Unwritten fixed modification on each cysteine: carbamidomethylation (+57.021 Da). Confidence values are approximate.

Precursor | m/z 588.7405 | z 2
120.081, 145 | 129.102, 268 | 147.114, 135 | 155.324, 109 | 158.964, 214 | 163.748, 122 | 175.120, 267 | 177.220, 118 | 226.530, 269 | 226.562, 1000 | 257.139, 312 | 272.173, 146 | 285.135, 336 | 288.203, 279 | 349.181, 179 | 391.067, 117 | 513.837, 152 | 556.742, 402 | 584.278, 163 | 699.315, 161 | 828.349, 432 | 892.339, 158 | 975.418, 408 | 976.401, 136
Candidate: HFEDDM(ox)NPR
Assignment confidence: 90%
Backbone bonds with an ion: 3 of 8
Stretches of unproven order: H1-F2, E3-N7
Interpreted peaks:
imm(F) 120.081
y1 175.120
a2 257.139
y2 272.173
b2 285.135
prec-CH4SO²⁺ 556.742
y5-CH4SO 584.278
y7-CH4SO 828.349
y7 892.339
y8-CH4SO 975.418

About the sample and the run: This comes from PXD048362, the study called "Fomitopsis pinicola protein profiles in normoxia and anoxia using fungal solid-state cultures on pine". Sample species: Fomitopsis pinicola. enzyme=trypsin. The peptides were measured on Orbitrap Exploris 480.